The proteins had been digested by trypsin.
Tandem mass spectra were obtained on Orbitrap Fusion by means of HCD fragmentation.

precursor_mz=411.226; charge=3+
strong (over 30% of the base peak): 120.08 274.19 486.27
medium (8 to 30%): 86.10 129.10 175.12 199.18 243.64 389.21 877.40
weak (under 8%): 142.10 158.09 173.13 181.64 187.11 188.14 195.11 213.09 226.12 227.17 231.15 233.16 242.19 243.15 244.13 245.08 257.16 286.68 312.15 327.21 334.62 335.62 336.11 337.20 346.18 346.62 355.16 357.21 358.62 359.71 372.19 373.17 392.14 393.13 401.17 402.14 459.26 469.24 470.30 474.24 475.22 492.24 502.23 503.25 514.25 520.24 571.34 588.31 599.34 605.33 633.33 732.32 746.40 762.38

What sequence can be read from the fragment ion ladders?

Precursor m/z 411.226, charge 3+, neutral mass 1230.656 Da.

y ions, from the C-terminus, starting at water plus a proton (19.018):
y1 175.12: +156.10 = R
y2 274.19: +99.07 = V
y3 389.21: +115.02 = D
y4 486.27: +97.06 = P
y5 633.33: +147.06 = F
y6 762.38: +129.05 = E
y7 877.40: +115.02 = D
Subtract the last y ion from the whole peptide (MH+): 354.26 = an open gap

b ladder, read from the N-terminal end, beginning with a proton (1.007):
b2 227.17: +226.16 = maybe L/I + L/I
b4 470.30: +243.13 = maybe D + K, or R + S; order not shown
b5 599.34: +129.04 = E
b6 746.40: +147.06 = F

Between the cleavages of b 227.17 and y 877.40, by the precursor mass: 128.10 = K

These steps get as far as <gap 226.16>KDEFPDVR, leaving the gaps open.

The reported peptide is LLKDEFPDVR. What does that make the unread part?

- LL: calculated 226.168, observed 226.16
The whole peptide comes to 1230.661 Da, against 1230.656 measured.

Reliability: near certain, 99%
Marked peaks:
175.12 → y1
274.19 → y2
389.21 → y3
195.11 → y3 2+
486.27 → y4
243.64 → y4 2+
633.33 → y5
762.38 → y6
877.40 → y7
503.25 → y8 2+
227.17 → b2
470.30 → b4
599.34 → b5
746.40 → b6
158.09 → y1-NH3
257.16 → y2-NH3
372.19 → y3-NH3
469.24 → y4-NH3
199.18 → a2
571.34 → a5
213.09 → internal PD
242.19 → internal LK
245.08 → internal DE
312.15 → internal PDV
355.16 → internal KDE-H2O
357.21 → internal LKD
373.17 → internal KDE
392.14 → internal DEF
520.24 → internal KDEF
86.10 → imm. L/I
120.08 → imm. F